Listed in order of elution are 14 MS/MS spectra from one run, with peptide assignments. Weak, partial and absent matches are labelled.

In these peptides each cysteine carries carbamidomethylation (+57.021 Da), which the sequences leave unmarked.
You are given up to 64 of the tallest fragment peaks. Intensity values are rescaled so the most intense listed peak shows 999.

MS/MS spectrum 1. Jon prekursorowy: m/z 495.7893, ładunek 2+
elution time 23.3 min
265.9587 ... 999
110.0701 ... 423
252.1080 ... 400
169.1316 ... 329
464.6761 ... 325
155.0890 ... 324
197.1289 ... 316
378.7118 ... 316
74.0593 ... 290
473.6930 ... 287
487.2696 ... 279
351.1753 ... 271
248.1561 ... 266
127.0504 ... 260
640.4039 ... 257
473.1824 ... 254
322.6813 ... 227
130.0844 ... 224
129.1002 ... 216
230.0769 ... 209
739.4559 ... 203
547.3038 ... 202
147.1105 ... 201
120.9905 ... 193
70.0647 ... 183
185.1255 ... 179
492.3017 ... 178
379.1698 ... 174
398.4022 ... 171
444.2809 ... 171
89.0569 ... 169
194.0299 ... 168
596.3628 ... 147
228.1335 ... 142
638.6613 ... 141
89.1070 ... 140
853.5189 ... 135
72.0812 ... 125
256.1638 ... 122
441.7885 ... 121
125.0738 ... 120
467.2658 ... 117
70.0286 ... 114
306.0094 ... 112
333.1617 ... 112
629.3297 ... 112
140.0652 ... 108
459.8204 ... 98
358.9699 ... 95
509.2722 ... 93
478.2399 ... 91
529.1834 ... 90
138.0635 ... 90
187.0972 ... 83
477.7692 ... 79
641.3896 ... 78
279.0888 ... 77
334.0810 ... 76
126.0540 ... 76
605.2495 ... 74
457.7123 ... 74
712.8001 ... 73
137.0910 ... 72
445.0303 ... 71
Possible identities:
  HNVPVPVTK 99%
Modified residues: none | From protein: argininosuccinate synthase (L484_002180, W9S1K2) | Stretches of unproven order: P4-V5
Matched peaks: 147.11 -> y1, 248.16 -> y2, 444.28 -> y4, 640.40 -> y6, 853.52 -> y8, 252.11 -> b2, 351.18 -> b3, 547.30 -> b5, 322.68 -> b6(2+), 129.10 -> y1-18, 130.08 -> y1-17, 333.16 -> b3-18, 487.27 -> p-17(2+), 70.06 -> Imm-P, 72.08 -> Imm-V, 74.06 -> Imm-T, 110.07 -> Imm-H

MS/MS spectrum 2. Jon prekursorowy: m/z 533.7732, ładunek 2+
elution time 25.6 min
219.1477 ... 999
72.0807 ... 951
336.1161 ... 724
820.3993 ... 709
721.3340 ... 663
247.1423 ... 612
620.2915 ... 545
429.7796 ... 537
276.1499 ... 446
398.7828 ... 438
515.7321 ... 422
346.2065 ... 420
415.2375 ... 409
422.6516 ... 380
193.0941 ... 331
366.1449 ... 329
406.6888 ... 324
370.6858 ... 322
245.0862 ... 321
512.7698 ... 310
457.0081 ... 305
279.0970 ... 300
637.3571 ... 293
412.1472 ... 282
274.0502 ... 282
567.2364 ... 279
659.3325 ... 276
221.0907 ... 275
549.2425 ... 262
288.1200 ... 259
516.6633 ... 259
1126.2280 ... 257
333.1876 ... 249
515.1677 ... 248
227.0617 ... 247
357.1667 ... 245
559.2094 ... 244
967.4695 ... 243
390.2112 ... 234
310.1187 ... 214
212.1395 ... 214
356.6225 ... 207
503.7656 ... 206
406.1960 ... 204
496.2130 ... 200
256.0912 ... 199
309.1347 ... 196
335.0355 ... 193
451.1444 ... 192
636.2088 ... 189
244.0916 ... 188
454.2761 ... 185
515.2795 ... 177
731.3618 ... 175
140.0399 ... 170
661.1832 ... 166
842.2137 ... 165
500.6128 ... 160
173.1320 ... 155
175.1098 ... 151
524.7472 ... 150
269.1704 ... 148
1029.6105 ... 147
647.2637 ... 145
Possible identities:
  VFVTAGSEEK 99%
Modified residues: none | From protein: Quinone oxidoreductase PIG3 (L484_006383, W9RDH2) | Stretches of unproven order: G6-E8, E9-K10
Matched peaks: 276.15 -> y2, 549.24 -> y5, 620.29 -> y6, 721.33 -> y7, 820.40 -> y8, 967.47 -> y9, 247.14 -> b2, 346.21 -> b3, 219.15 -> a2, 72.08 -> Imm-V

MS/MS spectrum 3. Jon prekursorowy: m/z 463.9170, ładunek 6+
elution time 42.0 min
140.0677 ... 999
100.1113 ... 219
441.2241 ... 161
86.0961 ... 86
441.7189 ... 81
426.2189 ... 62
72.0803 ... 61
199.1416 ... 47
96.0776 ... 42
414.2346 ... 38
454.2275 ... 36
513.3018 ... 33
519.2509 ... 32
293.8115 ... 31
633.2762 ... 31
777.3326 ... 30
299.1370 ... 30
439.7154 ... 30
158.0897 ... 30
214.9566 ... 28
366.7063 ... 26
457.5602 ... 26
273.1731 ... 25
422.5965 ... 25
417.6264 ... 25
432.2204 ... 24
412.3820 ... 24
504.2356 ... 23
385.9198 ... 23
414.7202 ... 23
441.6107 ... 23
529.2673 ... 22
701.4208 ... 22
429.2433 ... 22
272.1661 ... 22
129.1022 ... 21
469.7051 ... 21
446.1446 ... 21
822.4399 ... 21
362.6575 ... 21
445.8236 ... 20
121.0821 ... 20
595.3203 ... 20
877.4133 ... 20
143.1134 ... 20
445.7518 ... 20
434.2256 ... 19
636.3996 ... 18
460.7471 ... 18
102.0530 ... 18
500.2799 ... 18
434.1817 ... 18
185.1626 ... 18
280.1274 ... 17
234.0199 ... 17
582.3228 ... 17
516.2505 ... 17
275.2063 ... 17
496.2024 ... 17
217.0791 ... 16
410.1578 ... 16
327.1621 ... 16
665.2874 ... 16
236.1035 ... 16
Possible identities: no peptide assigned

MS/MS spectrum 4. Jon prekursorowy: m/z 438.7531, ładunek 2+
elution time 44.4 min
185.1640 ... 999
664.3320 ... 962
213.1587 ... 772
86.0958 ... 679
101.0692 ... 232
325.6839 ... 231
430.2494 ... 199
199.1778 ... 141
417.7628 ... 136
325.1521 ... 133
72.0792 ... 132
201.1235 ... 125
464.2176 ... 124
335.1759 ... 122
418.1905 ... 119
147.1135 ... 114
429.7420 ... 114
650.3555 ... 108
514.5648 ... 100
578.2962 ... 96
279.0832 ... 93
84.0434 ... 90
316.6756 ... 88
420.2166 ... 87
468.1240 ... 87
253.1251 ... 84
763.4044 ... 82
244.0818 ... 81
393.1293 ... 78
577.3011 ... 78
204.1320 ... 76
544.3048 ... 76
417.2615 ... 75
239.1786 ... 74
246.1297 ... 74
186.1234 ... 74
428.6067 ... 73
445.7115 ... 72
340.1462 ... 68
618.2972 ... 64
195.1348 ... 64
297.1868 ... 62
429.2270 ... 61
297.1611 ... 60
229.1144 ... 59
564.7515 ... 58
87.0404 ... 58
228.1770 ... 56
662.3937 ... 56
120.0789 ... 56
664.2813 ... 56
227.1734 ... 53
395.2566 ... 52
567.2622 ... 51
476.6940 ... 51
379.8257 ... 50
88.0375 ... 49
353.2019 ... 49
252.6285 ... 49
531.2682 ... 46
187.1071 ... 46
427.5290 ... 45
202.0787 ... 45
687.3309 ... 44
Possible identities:
  LVSLEMGK 90%
Modified residues: none | From protein: aldehyde dehydrogenase (NAD(+)) (L484_027409, W9QSH7) | Stretches of unproven order: none
Matched peaks: 147.11 -> y1, 204.13 -> y2, 335.18 -> y3, 464.22 -> y4, 577.30 -> y5, 664.33 -> y6, 763.40 -> y7, 213.16 -> b2, 186.12 -> y2-18, 187.11 -> y2-17, 185.16 -> a2, 429.74 -> p-18(2+), 201.12 -> int(SL), 72.08 -> Imm-V, 84.04 -> Imm-E-18, 86.10 -> Imm-L/I

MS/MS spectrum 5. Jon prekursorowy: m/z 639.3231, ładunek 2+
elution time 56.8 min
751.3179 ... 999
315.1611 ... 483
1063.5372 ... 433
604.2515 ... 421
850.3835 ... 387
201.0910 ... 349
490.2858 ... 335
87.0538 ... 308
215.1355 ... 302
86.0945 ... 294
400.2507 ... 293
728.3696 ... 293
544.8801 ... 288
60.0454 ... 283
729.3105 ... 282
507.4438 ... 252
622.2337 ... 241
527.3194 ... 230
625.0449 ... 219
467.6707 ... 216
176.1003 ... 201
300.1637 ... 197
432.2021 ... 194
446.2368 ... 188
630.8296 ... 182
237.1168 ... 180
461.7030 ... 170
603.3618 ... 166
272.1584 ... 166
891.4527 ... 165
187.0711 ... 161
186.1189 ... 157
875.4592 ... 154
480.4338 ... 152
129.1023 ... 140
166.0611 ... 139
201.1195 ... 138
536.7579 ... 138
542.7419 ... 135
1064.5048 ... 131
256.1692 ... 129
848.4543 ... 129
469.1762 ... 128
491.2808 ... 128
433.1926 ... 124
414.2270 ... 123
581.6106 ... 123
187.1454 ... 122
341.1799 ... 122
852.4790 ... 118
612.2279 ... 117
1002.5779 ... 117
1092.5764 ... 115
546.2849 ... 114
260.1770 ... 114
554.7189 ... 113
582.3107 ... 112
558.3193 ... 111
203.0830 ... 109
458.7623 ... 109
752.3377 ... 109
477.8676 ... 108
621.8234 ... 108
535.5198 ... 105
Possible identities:
  ISNLVFGDPCR 99%
Modified residues: only the fixed ones | From protein: Beta-galactosidase (L484_008787, W9SXA5) | Stretches of unproven order: I1-S2, G7-D8, P9-R11
Matched peaks: 432.20 -> y3, 604.25 -> y5, 751.32 -> y6, 850.38 -> y7, 201.12 -> b2, 315.16 -> b3, 527.32 -> b5, 60.05 -> Imm-S, 86.09 -> Imm-L/I, 87.05 -> Imm-N

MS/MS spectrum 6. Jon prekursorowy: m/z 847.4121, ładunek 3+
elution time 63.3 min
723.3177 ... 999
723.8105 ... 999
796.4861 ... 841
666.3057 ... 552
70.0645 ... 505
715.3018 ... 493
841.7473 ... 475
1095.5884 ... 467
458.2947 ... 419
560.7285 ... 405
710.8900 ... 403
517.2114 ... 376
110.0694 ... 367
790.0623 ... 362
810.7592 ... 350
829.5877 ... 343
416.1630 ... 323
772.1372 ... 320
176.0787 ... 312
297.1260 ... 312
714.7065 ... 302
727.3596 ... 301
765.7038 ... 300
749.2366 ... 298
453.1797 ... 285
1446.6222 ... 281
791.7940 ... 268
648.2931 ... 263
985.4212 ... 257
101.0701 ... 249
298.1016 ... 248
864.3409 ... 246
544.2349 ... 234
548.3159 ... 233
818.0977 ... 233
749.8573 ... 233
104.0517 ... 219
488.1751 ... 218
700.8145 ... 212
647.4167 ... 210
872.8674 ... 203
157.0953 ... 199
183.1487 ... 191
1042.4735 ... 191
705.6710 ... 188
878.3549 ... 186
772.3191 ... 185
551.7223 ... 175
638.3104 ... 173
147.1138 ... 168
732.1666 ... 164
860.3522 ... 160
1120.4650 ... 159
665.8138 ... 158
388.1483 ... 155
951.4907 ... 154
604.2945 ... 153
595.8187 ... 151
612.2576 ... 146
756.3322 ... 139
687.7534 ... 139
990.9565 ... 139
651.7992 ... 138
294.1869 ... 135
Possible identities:
  [+42.0106]-MHSQNHQQSPLDPSDPQLPTIK 90%
Modified residues: acetylation on the N-terminus | From protein: UspA domain-containing protein (L484_000044, W9SF43) | Stretches of unproven order: M1-Q7, P10-L11, P13-D15, P16-Q17, P19-I21
Matched peaks: 147.11 -> y1, 458.29 -> y4, 796.49 -> y7, 1095.59 -> y10, 548.32 -> y10(2+), 710.89 -> y13(2+), 453.18 -> b7(2+), 517.21 -> b8(2+), 1120.47 -> b9, 560.73 -> b9(2+), 665.81 -> b11(2+), 723.32 -> b12(2+), 872.87 -> b15(2+), 985.42 -> b17(2+), 551.72 -> b9-18(2+), 864.34 -> b15-17(2+), 841.75 -> p-17(3+), 638.31 -> int(PSDPQL), 70.06 -> Imm-P, 101.07 -> Imm-Q, 104.05 -> Imm-M, 110.07 -> Imm-H

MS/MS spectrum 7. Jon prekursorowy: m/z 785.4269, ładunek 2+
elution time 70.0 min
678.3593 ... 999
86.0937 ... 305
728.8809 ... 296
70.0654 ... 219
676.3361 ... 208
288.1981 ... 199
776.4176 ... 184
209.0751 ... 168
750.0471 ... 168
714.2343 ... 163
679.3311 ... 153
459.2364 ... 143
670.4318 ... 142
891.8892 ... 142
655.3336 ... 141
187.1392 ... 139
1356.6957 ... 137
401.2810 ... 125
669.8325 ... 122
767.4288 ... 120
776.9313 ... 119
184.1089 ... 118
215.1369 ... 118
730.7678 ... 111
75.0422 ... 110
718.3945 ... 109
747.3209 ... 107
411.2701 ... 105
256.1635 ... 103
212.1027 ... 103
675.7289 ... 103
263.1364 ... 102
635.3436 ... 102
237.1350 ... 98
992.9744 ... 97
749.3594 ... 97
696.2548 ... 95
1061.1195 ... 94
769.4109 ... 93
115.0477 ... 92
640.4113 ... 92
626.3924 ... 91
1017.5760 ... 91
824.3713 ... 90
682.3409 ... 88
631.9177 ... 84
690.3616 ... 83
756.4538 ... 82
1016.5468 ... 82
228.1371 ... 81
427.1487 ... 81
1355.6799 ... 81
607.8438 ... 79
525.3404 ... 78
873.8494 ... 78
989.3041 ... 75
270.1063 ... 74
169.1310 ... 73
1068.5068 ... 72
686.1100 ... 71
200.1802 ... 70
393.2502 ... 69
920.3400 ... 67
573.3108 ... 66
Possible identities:
  LTPNQNIILCDIR 90%
Modified residues: only the fixed ones | From protein: Sulfite reductase [ferredoxin], chloroplastic (L484_015306, W9RR24) | Stretches of unproven order: P3-Q5, N6-I8, L9-D11, I12-R13
Matched peaks: 288.20 -> y2, 676.34 -> y5, 1016.55 -> y8, 1355.68 -> y11, 678.36 -> y11(2+), 728.88 -> y12(2+), 215.14 -> b2, 669.83 -> y11-17(2+), 187.14 -> a2, 776.42 -> p-18(2+), 70.07 -> Imm-P, 86.09 -> Imm-L/I

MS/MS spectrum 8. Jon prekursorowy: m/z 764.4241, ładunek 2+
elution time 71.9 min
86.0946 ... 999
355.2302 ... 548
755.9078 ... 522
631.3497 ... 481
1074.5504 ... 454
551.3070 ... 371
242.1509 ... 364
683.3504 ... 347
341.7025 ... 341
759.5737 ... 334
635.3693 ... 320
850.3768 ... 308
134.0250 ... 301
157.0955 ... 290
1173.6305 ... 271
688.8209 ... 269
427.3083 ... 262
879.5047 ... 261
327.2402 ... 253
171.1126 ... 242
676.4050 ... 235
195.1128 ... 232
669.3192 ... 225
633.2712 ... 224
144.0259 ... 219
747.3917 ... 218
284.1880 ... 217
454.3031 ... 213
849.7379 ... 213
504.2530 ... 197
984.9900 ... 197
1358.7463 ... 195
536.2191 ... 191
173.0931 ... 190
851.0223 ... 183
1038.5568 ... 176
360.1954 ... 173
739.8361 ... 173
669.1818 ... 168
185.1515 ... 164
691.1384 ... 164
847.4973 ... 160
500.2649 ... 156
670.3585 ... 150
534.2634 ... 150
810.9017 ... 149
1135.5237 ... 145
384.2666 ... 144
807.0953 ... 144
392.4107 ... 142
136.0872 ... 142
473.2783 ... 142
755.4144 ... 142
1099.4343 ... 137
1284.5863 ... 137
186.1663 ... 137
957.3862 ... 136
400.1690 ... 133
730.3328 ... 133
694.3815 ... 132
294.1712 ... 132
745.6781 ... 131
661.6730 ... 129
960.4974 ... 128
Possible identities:
  VAALVNDTIGTLAGGR 99%
Modified residues: none | From protein: Phosphotransferase (L484_006996, W9SH10) | Stretches of unproven order: V1-A2, D7-I9, G10-T11, A13-R16
Matched peaks: 360.20 -> y4, 473.28 -> y5, 631.35 -> y7, 960.50 -> y10, 1074.55 -> y11, 1173.63 -> y12, 171.11 -> b2, 242.15 -> b3, 355.23 -> b4, 454.30 -> b5, 670.36 -> y14-18(2+), 879.50 -> b9-18, 1038.56 -> b11-17, 327.24 -> a4, 755.41 -> p-18(2+), 755.91 -> p-17(2+), 86.09 -> Imm-L/I

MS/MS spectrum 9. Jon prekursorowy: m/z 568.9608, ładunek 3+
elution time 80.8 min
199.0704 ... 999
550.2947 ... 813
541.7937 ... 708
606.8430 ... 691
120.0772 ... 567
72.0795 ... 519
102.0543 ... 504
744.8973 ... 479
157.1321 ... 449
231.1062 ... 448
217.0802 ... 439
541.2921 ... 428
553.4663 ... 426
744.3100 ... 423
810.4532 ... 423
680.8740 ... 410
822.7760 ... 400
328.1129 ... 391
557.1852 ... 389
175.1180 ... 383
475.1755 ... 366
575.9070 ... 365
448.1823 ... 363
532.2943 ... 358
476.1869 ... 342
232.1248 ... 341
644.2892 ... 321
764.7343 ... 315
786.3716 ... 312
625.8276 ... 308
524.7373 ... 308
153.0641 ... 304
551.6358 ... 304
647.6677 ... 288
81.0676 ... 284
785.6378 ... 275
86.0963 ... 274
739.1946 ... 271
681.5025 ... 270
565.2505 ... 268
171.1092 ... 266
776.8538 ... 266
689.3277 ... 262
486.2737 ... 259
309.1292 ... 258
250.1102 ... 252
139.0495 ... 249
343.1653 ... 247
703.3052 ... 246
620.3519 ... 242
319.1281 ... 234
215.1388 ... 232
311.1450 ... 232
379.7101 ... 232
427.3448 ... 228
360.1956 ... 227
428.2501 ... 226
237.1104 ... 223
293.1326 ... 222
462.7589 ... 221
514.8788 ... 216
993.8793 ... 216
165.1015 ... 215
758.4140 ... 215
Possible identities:
  ESEFLQTLHFNALR 90%
Modified residues: none | From protein: sulfate adenylyltransferase (L484_013341, W9RXT4) | Stretches of unproven order: E1-S2, E3-F4, T7-H9, F10-L13
Matched peaks: 175.12 -> y1, 620.35 -> y5, 486.27 -> y8(2+), 550.29 -> y9(2+), 606.84 -> y10(2+), 744.90 -> y12(2+), 217.08 -> b2, 541.29 -> y9-18(2+), 541.79 -> y9-17(2+), 199.07 -> b2-18, 328.11 -> b3-18, 475.18 -> b4-18, 102.05 -> a1, 86.10 -> Imm-L/I, 120.08 -> Imm-F

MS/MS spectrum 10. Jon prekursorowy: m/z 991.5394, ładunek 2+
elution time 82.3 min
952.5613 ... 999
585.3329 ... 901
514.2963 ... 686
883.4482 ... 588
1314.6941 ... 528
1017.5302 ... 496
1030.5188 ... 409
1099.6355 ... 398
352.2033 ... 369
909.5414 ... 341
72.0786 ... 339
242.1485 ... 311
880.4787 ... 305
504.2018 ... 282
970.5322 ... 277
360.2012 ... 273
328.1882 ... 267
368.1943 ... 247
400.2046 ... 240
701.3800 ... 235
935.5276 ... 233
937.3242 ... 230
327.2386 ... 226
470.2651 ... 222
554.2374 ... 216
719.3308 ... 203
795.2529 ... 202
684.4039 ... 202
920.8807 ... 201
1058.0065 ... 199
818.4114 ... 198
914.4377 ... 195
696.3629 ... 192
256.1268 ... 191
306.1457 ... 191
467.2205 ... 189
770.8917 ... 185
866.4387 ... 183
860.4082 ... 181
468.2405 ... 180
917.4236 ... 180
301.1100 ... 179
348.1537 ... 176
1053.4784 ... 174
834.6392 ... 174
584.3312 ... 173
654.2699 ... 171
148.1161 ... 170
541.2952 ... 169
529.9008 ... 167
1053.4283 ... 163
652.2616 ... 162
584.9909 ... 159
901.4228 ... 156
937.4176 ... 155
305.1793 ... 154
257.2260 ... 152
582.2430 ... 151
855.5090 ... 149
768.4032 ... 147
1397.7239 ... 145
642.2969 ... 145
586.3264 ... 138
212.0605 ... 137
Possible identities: no confident match

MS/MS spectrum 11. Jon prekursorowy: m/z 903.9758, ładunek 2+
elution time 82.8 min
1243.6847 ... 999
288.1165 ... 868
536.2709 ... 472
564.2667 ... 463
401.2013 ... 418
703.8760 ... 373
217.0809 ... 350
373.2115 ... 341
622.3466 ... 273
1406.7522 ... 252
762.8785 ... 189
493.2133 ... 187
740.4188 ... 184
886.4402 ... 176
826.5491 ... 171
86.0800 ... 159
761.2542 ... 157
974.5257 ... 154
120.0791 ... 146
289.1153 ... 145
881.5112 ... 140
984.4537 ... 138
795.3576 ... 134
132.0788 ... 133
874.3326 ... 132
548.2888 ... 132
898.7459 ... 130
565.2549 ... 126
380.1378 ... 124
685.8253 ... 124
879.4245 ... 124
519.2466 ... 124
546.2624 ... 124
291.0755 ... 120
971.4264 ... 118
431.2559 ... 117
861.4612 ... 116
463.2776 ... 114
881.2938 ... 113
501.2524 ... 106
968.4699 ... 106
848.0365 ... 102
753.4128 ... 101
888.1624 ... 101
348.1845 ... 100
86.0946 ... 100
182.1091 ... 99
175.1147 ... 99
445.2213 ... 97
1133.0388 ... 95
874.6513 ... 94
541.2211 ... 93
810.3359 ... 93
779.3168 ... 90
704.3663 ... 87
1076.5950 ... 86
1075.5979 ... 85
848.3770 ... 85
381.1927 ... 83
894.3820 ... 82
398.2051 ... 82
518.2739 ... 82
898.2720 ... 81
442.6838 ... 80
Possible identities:
  TDAIYPATLETISNIGK 90%
Modified residues: none | From protein: 26S proteasome non-ATPase regulatory subunit 11 (L484_020511, W9SB87) | Stretches of unproven order: T1-D2, P6-A7, T8-L9, E10-S13, N14-K17
Matched peaks: 431.26 -> y4, 861.46 -> y8, 1075.60 -> y10, 1243.68 -> y12, 622.35 -> y12(2+), 1406.75 -> y13, 703.88 -> y13(2+), 217.08 -> b2, 288.12 -> b3, 401.20 -> b4, 564.27 -> b5, 546.26 -> b5-18, 536.27 -> a5, 86.09 -> Imm-L/I, 1076.60 -> y10 isotope

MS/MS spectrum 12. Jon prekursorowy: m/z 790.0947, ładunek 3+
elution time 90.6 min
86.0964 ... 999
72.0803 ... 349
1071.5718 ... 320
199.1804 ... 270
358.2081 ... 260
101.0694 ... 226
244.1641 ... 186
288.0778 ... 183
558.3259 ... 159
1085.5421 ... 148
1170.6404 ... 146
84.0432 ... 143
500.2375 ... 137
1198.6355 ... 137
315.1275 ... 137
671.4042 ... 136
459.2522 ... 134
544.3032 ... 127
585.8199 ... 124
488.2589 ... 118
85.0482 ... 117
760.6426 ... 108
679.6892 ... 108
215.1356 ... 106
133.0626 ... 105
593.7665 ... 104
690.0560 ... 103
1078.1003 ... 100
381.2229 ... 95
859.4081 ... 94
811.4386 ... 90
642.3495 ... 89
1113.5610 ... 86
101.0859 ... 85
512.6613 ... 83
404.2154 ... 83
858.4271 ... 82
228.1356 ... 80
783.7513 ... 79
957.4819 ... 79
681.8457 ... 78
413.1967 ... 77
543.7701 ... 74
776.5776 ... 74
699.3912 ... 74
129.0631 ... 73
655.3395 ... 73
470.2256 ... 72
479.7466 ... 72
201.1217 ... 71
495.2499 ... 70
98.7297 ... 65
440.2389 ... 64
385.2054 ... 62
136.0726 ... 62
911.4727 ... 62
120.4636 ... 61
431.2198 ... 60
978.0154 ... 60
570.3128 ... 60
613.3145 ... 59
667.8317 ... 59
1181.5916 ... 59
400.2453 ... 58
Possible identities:
  LTSEIGEQVQIVGDDLLVTNPK 99%
Modified residues: none | From protein: phosphopyruvate hydratase (L484_003561, W9RDF9) | Stretches of unproven order: L1-T2, S3-E4, G6-Q8, G13-L16, P21-K22
Matched peaks: 244.16 -> y2, 358.21 -> y3, 459.25 -> y4, 558.33 -> y5, 671.40 -> y6, 1071.57 -> y10, 1170.64 -> y11, 585.82 -> y11(2+), 215.14 -> b2, 431.22 -> b4, 544.30 -> b5, 858.43 -> b8, 957.48 -> b9, 1085.54 -> b10, 1198.64 -> b11, 811.44 -> y15-17(2+), 413.20 -> b4-18, 1181.59 -> b11-17, 201.12 -> int(VT), 228.14 -> int(QV), 315.13 -> int(GEQ), 385.21 -> int(IVGD), 72.08 -> Imm-V, 84.04 -> Imm-E-18, 86.10 -> Imm-L/I, 101.07 -> Imm-Q

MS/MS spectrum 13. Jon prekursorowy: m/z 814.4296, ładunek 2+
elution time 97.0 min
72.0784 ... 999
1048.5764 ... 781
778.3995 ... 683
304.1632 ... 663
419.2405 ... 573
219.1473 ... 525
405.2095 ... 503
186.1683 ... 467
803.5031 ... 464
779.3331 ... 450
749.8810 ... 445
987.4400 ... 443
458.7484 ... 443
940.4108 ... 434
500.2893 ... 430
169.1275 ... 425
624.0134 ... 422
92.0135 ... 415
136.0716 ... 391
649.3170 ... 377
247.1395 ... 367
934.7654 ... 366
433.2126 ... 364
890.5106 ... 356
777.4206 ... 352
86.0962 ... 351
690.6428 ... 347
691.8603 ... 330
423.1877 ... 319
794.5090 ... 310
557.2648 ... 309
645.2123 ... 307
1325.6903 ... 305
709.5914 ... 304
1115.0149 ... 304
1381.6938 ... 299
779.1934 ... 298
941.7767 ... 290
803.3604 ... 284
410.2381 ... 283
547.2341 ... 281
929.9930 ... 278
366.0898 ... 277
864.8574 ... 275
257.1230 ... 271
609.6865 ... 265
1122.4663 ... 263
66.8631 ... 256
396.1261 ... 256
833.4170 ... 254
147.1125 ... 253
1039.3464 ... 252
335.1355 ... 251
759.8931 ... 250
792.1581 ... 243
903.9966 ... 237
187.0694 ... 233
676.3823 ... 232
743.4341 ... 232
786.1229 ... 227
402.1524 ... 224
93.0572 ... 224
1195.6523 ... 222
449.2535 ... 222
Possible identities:
  VFGEFGTITSAVLMR 99%
Modified residues: none | From protein: Polyadenylate-binding protein (L484_002253, W9SEC5) | Stretches of unproven order: V1-F2, G6-T7, S10-V12, L13-R15
Matched peaks: 419.24 -> y3, 676.38 -> y6, 777.42 -> y7, 890.51 -> y8, 1048.58 -> y10, 1195.65 -> y11, 1381.69 -> y13, 247.14 -> b2, 304.16 -> b3, 433.21 -> b4, 833.42 -> b8-18, 219.15 -> a2, 405.21 -> a4, 72.08 -> Imm-V, 86.10 -> Imm-L/I

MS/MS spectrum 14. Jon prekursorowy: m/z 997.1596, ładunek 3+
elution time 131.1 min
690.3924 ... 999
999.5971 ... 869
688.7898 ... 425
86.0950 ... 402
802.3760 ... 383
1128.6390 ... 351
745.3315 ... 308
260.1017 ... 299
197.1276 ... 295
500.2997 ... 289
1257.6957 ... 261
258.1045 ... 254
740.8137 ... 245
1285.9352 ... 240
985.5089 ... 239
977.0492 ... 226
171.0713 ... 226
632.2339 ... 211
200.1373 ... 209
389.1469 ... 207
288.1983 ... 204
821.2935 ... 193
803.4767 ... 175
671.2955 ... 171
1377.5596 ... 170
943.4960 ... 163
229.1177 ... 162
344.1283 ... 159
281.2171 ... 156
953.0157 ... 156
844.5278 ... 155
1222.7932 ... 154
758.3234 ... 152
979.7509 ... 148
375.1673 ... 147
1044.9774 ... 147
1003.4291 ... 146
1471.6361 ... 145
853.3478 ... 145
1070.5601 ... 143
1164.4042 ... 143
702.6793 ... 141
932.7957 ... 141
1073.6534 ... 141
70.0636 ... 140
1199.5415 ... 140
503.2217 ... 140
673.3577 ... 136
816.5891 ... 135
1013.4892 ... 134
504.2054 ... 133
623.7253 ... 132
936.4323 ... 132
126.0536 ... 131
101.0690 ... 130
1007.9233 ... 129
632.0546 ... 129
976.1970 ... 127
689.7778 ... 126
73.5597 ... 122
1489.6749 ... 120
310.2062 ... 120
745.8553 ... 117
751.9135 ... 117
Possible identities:
  TLCEDSDPMDVLILMQEPVLPGTFLR 90%
Modified residues: only the fixed ones | From protein: inorganic diphosphatase (L484_026756, W9SD68) | Stretches of unproven order: T1-C3, D5-D7, P8-D10, V11-I13, L14-Q16, P18-V19, P21-F24, L25-R26
Matched peaks: 288.20 -> y2, 690.39 -> y6, 803.48 -> y7, 999.60 -> y9, 500.30 -> y9(2+), 1128.64 -> y10, 375.17 -> b3, 504.21 -> b4, 821.29 -> b7, 1164.40 -> b10, 1489.67 -> b13, 673.36 -> y6-17, 197.13 -> b2-18, 1471.64 -> b13-18, 344.13 -> int(DPM), 389.15 -> int(MQE), 70.06 -> Imm-P, 86.10 -> Imm-L/I, 101.07 -> Imm-Q

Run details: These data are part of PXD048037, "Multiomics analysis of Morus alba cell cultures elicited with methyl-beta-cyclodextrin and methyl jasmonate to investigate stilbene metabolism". Species sampled: Morus alba. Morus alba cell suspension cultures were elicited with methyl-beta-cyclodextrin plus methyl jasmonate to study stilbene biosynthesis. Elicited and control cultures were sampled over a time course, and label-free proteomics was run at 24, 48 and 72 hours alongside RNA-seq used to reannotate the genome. Sample details: material: suspension culture cells; extract: total protein, phenol extraction, tryptic digest. Proteolytic enzyme: trypsin. Acquired on 6550 iFunnel Q-TOF LC/MS with CID.